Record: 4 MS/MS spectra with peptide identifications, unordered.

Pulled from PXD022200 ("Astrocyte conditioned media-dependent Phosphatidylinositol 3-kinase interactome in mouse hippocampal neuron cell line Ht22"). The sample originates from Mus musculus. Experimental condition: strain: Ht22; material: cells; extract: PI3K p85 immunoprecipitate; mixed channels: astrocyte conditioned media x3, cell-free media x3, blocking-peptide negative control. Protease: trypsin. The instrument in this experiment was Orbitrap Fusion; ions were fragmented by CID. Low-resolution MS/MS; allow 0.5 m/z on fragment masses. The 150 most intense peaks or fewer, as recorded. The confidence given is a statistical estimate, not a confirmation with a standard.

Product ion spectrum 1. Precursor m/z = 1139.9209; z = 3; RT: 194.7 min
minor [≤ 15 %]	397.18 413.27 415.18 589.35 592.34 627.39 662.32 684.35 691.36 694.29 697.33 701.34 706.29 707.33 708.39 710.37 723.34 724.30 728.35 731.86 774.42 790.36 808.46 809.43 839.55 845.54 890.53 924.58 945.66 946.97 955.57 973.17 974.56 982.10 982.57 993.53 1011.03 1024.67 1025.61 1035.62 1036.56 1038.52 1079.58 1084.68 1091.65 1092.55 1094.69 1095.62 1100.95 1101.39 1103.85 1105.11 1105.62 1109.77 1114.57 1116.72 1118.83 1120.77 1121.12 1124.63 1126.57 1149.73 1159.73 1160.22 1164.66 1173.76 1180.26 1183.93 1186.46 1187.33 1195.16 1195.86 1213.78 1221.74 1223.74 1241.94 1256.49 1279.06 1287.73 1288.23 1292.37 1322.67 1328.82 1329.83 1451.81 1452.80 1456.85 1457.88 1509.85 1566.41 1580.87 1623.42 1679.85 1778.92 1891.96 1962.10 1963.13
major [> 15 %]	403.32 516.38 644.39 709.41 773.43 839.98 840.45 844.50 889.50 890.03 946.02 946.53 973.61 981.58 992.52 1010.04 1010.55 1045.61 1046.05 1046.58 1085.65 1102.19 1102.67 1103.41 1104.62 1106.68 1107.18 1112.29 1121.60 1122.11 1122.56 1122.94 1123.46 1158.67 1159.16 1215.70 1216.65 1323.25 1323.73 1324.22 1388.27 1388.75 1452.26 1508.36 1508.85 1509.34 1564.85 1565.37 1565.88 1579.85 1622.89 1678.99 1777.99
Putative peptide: (itraq8)-SQDDEIGDGTTGVVVLAGALLEEAEQLLDR (prob. 99%)
Theoretical neutral mass: 3416.7465 Da; Matched intensity: 32%; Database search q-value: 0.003; Species: Mus musculus
Matched peaks: 403.32 y3, 516.38 y4, 627.39 y5-NH3, 644.39 y5, 773.43 y6, 774.42 y6 iso1, 844.50 y7, 845.54 y7 iso1, 889.50 b15^2, 946.02 b16^2, 955.57 y8-H2O, 973.61 y8, 981.58 b17^2, 992.52 b6, 993.53 b6 iso1, 1010.04 b18^2, 1045.61 b19^2, 1102.19 b20^2, 1102.67 y9, 1158.67 b21^2, 1164.66 b8, 1213.78 y24^2, 1215.70 y10, 1216.65 y10 iso1, 1221.74 b9, 1287.73 b23^2, 1322.67 b10, 1323.25 b24^2, 1328.82 y11, 1329.83 y11 iso1, 1451.81 b26^2, 1456.85 y13, 1457.88 y13 iso1, 1508.36 b27^2, 1564.85 b28^2, 1579.85 b13, 1580.87 b13 iso1, 1678.99 b14, 1679.85 b14 iso1, 1777.99 b15, 1778.92 b15 iso1, 1962.10 b17

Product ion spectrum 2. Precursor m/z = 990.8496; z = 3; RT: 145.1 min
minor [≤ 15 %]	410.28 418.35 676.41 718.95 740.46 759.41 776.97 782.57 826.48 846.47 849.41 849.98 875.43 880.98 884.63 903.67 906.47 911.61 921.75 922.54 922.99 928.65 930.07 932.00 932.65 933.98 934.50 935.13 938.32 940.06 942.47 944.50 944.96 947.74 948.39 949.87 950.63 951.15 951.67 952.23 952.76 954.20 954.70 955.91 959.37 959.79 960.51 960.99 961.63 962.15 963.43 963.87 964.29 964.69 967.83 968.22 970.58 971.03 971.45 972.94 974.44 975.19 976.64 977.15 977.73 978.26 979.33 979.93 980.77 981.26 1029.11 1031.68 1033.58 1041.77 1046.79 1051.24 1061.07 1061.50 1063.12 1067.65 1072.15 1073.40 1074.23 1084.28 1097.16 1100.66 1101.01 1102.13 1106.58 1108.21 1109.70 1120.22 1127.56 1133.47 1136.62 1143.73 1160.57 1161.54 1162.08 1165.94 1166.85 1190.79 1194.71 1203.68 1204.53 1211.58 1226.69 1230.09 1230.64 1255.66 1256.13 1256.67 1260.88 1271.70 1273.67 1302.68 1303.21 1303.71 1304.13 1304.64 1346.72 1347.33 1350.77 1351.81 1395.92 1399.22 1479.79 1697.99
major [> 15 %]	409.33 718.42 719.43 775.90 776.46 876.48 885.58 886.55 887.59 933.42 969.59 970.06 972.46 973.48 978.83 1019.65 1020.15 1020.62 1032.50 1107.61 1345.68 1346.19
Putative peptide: (itraq8)-LSLM(ox)DQVSGVEAFLQVSQPPDPHR (prob. 90%)
Theoretical neutral mass: 2969.5224 Da; Matched intensity: 27%; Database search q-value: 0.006; Species: Mus musculus
Matched peaks: 409.33 y3, 410.28 y3 iso1, 418.35 b1, 718.42 y6, 775.90 b12^2, 846.47 y7, 849.41 b13^2, 932.65 y17^2, 933.42 y8, 970.06 b15^2, 973.48 y18-H2O^2 or y18-NH3^2, 1019.65 b16^2, 1032.50 y9, 1033.58 y9 iso1, 1063.12 b17^2, 1107.61 b7, 1160.57 y10, 1161.54 y10 iso1, 1194.71 b8, 1255.66 y11-H2O, 1273.67 y11, 1350.77 b10, 1351.81 b10 iso1, 1479.79 b11, 1697.99 b13

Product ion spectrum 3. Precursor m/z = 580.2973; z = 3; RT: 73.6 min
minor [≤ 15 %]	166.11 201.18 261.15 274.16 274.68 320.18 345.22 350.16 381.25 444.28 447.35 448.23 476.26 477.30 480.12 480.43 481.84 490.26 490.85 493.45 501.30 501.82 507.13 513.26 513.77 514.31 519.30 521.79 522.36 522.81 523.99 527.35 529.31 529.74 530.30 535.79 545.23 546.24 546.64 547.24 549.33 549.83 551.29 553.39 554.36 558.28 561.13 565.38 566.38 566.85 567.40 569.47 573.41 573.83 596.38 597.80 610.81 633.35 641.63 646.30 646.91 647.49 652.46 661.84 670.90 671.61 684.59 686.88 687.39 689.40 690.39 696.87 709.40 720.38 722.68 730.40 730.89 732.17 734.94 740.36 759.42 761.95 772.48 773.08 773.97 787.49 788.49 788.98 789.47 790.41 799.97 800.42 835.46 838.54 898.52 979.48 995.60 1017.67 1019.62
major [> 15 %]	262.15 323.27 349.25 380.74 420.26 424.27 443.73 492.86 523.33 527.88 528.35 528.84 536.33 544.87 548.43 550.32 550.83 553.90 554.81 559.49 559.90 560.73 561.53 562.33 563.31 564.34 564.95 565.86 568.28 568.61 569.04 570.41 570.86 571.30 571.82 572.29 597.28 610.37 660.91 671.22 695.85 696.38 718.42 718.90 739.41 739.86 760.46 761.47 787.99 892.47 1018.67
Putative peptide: (itraq8)-AAELASGDSANVSSR (prob. 90%)
Theoretical neutral mass: 1737.8800 Da; Matched intensity: 17%; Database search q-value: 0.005; Species: Mus musculus
Matched peaks: 262.15 y2, 349.25 y3, 350.16 y3 iso1, 447.35 b2, 490.26 y10^2, 553.90 b9^2, 562.33 y5, 633.35 y6, 689.40 b4, 695.85 b12^2, 720.38 y7, 739.86 b13^2, 760.46 b5, 835.46 y8, 892.47 y9, 979.48 y10

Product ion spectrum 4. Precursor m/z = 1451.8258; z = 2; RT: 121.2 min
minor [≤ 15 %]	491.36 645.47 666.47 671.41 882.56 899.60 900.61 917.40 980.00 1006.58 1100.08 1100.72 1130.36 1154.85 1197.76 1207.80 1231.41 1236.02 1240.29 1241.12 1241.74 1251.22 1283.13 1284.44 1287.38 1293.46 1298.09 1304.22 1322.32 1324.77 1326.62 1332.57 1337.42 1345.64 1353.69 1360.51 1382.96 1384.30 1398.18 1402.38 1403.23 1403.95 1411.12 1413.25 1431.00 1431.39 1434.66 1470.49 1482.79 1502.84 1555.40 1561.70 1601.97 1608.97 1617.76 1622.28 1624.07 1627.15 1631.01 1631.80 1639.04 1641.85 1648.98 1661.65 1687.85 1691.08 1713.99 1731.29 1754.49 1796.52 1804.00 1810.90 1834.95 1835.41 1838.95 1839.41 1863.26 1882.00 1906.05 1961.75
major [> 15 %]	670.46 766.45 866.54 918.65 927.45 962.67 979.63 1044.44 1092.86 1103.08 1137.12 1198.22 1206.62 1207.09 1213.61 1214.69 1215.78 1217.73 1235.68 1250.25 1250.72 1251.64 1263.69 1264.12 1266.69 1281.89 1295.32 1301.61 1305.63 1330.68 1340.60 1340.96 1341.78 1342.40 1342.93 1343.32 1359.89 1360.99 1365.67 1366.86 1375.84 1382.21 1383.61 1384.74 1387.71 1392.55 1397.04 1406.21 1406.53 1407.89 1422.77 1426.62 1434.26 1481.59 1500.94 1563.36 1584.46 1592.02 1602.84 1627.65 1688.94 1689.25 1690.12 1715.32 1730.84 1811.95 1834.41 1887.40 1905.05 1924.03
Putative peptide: (itraq8)-VSPPTLVTDSTGTHLILTVTNK(itraq8) (prob. 99%)
Theoretical neutral mass: 2901.6636 Da; Matched intensity: 19%; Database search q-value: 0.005; Species: Mus musculus
Matched peaks: 491.36 b2, 666.47 y3, 866.54 y5, 899.60 b6, 979.63 y6, 1092.86 y7, 1206.62 y20^2, 1214.69 b9, 1215.78 b9 iso1, 1250.25 y21^2, 1301.61 b10, 1342.93 y9, 1384.74 b11-H2O, 1500.94 y11, 1601.97 y12, 1688.94 y13, 1804.00 y14, 1810.90 b15, 1905.05 y15, 1924.03 b16